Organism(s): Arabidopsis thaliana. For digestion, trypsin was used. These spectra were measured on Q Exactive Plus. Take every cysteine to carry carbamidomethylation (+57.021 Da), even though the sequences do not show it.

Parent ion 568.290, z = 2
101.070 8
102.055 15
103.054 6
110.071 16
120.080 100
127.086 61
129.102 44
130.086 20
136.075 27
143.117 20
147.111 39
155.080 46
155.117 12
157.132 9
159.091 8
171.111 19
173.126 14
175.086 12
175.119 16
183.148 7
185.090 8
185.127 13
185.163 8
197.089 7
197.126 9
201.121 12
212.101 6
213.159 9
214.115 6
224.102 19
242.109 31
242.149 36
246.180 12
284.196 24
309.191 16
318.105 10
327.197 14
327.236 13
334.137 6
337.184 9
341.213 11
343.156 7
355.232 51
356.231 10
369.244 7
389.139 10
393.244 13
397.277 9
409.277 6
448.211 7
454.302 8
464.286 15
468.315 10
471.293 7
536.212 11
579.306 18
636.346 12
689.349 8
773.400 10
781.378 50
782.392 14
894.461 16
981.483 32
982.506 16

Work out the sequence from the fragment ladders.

Precursor m/z = 568.290, charge = 2+, neutral mass = 1134.565 Da.

y-ion ladder, read starting at the C-terminus, from H2O plus a proton (19.018):
y1 147.111: +128.093 = K
y2 246.180: +99.069 = V
y3 393.244: +147.064 = F
y4 464.286: +71.042 = A
y5 579.306: +115.020 = D
y ion 781.378: +202.072 = a gap consistent with A + M, or D + S
y ion 894.461: +113.083 = L/I
y ion 981.483: +87.022 = S
From the final y ion to the whole peptide (MH+): 154.09 = a gap consistent with G + P

Take a proton (1.007) as the start and read the b series from the N-terminus:
b2 155.080: +154.073 = a gap consistent with G + P
b3 242.109: +87.029 = S

These steps get as far as <gap 154.073>SL<gap 202.072>DAFVK, leaving the gaps open. L is written for L/I.

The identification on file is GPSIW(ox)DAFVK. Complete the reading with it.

GP weighs 154.074, for the gap of 154.073.
W(ox) weighs 202.074, for the gap of 202.072.
Peptide mass: 1134.571 Da (calculated).

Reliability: 0.90
Ion assignments: 120.08 -> F immonium | 127.09 -> a2 | 781.38 -> y6 | 155.08 -> b2 | 129.10 -> y1-H2O | 147.11 -> y1 | 981.48 -> y8 | 242.11 -> b3 | 130.09 -> y1-NH3 | 224.10 -> b3-H2O | 579.31 -> y5 | 894.46 -> y7 | 464.29 -> y4 | 173.13 -> internal SI-CO | 393.24 -> y3 | 246.18 -> y2 | 201.12 -> internal SI | 389.14 -> internal W(ox)DA | 318.11 -> internal W(ox)D | 337.18 -> b4-H2O | 185.09 -> internal PS | 159.09 -> W immonium | 334.14 -> internal DAF | 214.12 -> a3